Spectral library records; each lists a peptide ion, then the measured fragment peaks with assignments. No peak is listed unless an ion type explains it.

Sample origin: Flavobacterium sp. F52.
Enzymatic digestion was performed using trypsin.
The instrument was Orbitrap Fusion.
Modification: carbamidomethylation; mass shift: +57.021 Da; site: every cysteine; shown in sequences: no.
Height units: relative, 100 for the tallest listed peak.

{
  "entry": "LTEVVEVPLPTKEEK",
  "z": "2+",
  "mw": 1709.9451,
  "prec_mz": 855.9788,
  "mz": [326.172, 330.166, 344.180, 415.254, 425.241, 429.234, 443.250, 533.295, 542.316, 585.319, 634.864, 643.366, 653.347, 671.359, 684.386, 684.890, 731.392, 748.914, 752.417, 770.424, 799.447, 827.461, 941.525, 1040.594, 1169.636, 1268.713],
  "intensity": [11, 16, 17, 20, 8, 14, 35, 5, 26, 7, 7, 8, 7, 56, 6, 10, 40, 8, 10, 33, 11, 6, 100, 25, 24, 19],
  "annotation": ["b(3)-H2O", "internal-TEV", "b(3)", "a(4)", "b(4)-H2O", "internal-TEVV", "b(4)", "y(4)", "b(5)", "y(10)++", "y(11)++", "a(6)", "b(6)-H2O", "b(6)", "y(12)++", "y(12)++ isotope", "y(6)", "y(13)++", "b(7)-H2O", "b(7)", "y(14)++", "y(7)-NH3", "y(8)", "y(9)", "y(10)", "y(11)"]
}
Conf.: near certain

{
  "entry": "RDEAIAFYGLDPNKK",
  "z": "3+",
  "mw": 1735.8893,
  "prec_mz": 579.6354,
  "mz": [328.670, 340.197, 386.223, 401.176, 449.198, 455.226, 467.752, 469.274, 472.213, 486.301, 557.304, 585.296, 601.327, 628.338, 656.334, 714.410, 771.434, 775.407, 803.400, 934.499, 966.461, 1023.483, 1081.561],
  "intensity": [5, 8, 5, 8, 4, 5, 13, 4, 23, 51, 9, 44, 20, 16, 100, 12, 66, 20, 71, 29, 5, 7, 8],
  "annotation": ["b(6)++", "internal-PNK", "y(7)++", "b(3)", "internal-YGLD", "internal-DPNK", "y(8)++", "y(4)-NH3", "b(4)", "y(4)", "a(5)", "b(5)", "y(5)", "a(6)", "b(6)", "y(6)", "y(7)", "a(7)", "b(7)", "y(8)", "b(8)", "b(9)", "y(9)"]
}
Conf.: near certain